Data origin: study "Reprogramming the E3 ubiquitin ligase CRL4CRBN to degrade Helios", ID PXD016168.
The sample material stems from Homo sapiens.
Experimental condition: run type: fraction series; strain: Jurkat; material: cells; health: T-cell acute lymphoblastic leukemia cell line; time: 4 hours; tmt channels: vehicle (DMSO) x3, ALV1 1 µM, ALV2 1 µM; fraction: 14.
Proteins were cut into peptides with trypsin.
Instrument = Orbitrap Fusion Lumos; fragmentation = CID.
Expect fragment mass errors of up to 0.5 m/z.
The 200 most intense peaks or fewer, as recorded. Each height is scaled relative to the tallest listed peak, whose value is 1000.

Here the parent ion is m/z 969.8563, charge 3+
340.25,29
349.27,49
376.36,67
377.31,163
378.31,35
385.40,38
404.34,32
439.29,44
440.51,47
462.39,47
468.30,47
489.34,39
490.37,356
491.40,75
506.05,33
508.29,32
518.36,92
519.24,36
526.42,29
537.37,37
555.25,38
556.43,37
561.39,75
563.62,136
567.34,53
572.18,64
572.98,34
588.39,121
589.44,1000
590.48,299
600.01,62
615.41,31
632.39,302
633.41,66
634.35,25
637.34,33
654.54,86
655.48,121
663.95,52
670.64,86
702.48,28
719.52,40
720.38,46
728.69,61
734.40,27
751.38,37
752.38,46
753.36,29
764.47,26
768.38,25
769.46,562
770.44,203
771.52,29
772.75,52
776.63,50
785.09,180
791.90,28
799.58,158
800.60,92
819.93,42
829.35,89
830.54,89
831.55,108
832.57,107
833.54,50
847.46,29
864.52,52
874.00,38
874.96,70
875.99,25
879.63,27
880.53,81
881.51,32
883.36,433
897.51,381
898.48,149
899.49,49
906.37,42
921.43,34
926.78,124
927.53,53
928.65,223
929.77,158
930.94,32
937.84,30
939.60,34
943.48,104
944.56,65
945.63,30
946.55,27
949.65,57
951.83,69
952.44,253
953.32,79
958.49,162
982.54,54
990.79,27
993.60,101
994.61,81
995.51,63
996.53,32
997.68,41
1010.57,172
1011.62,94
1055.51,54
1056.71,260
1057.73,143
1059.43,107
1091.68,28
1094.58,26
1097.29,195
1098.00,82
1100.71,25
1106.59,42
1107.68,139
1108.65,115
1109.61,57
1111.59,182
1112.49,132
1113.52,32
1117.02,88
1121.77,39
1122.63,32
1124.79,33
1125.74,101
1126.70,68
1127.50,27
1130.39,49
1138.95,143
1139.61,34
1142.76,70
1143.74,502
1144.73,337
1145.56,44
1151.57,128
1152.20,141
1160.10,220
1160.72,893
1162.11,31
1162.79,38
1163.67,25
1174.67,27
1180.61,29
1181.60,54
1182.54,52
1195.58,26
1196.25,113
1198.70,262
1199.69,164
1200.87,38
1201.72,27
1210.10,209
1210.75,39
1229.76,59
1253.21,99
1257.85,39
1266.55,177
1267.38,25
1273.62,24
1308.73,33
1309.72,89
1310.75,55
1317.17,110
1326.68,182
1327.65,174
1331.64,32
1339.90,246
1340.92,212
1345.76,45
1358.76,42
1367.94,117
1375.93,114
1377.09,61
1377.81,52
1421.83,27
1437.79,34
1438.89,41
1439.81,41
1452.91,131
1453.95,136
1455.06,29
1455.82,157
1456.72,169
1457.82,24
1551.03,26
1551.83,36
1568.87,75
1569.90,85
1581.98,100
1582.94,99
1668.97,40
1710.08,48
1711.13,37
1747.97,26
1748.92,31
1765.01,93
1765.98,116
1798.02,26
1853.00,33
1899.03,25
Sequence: (+229.16)-FLVPLEQSPVLEQSTLQHNNQTR
Est. probability: 0.99
Molecular formula: C125[13C]4H208N35[15N]O40 | Theoretical neutral mass: 2906.5453 Da | Intensity explained: 56% | Backbone bonds with an ion: 18 of 22 | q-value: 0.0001 | Protein: DNA-(apurinic or apyrimidinic site) endonuclease 2 (APEX2, Q9UBZ4) | Species: Homo sapiens
Peak labels: b1 = 377.31, b1+i = 378.31, y3 = 404.34, a2 = 462.39, b2 = 490.37, b2+i = 491.40, y4 = 518.36, y4+i = 519.24, b3 = 589.44, b3+i = 590.48, y5-NH3 = 615.41, y5 = 632.39, y5+i = 633.41, y11^2 = 663.95, b10^2 = 670.64, y6 = 769.46, y6+i = 770.44, y13^2 = 785.09, b5 = 799.58, b5+i = 800.60, y15^2 = 883.36, y7 = 897.51, y7+i = 898.48, y16^2 = 926.78, b6 = 928.65, b6+i = 929.77, y8-NH3 = 993.60, y8-NH3+i = 994.61, y8 = 1010.57, y8+i = 1011.62, b7 = 1056.71, b7+i = 1057.73, y9 = 1111.59, y9+i = 1112.49, b8-H2O = 1125.74, b18^2 = 1138.95, b8 = 1143.74, b8+i = 1144.73, y20^2 = 1160.10, y10-H2O = 1180.61, y10 = 1198.70, y10+i = 1199.69, y21^2 = 1210.10, y22^2 = 1266.55, y11-NH3 = 1309.72, y11-NH3+i = 1310.75, y11 = 1326.68, y11+i = 1327.65, b10 = 1339.90, b10+i = 1340.92, b11 = 1452.91, b11+i = 1453.95, y12 = 1455.82, y12+i = 1456.72, y13 = 1568.87, y13+i = 1569.90, b12 = 1581.98, b12+i = 1582.94, b13 = 1710.08, b13+i = 1711.13, y15 = 1765.01, y15+i = 1765.98